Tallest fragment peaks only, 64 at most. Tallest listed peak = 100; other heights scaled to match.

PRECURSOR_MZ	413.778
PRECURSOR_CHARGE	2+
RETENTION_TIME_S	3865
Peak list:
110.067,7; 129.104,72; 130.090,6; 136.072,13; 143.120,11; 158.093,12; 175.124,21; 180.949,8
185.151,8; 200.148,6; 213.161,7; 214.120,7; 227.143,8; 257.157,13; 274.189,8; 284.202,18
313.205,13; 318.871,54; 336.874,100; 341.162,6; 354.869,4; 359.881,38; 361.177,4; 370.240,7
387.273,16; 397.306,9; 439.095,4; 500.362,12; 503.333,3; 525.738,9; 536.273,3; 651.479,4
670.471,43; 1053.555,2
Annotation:
175.124,y1+
274.189,y2+
387.273,y3+
500.362,y4+
670.471,y6+
214.120,b3+
158.093,y1-NH3+
129.104,a2+
Proposed peptide: GVGLLLVR
ID confidence: very strong, 99%
Other contenders: none found
Modified residues: none | Elemental formula: C38H71N11O9 | Share of listed intensity explained: 34% | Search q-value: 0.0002 | Protein: Cysteine sulfinate desulfinase/cysteine desulfurase and related enzymes (Cgl1232, Q8NR32) | Protein's organism: Corynebacterium glutamicum | Observed mass: 825.541 Da | Residues the ladder does not order: G1-V2

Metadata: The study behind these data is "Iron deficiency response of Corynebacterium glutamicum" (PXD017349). Species sampled: Corynebacterium glutamicum ATCC 13032. The study examines how the soil bacterium Corynebacterium glutamicum adjusts its proteome to iron limitation during growth in glucose minimal medium. Wild-type cells were grown with regular (36 µM) or low (1 µM) iron in biological triplicates, with technical replicates, and harvested in late exponential phase. They were analysed by shotgun nanoLC-MS/MS and SWATH-MS quantification. Recorded for this sample: strain: ATCC 13032; genotype: wild type; material: cells; medium: glucose minimal medium; time: late exponential phase; treatment: regular iron; dose: 36 µM iron. Peptides were produced with trypsin as the protease. The mass spectrometer was TripleTOF 6600.